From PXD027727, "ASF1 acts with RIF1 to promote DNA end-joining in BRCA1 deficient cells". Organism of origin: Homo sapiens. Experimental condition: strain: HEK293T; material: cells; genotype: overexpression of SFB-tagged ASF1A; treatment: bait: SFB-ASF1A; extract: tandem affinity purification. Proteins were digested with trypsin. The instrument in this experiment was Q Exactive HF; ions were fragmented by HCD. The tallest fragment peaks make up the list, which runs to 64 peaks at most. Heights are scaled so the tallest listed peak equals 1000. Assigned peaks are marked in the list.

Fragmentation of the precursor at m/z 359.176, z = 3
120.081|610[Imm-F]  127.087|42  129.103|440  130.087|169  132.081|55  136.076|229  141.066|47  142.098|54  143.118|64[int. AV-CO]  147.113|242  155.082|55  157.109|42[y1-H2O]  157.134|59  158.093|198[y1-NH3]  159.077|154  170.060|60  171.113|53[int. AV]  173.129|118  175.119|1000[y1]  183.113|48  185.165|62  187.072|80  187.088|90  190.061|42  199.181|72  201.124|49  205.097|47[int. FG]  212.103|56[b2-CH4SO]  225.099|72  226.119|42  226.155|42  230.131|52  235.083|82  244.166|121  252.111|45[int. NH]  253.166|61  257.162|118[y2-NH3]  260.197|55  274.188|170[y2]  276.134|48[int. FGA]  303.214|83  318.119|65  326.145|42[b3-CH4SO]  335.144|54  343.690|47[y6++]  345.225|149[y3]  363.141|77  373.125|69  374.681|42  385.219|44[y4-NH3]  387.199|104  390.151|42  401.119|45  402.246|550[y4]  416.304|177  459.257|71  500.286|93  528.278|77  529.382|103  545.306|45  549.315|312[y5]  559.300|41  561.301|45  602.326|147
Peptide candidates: {"M[Oxidation]QNHFGAVR": "99%"}
PTMs: oxidation on M1 | Chemical formula: C45H70N16O13S | Calculated monoisotopic mass: 1074.5029 Da | Intensity explained: 47% | Cleavages seen: 6 of 8 | Organism: Homo sapiens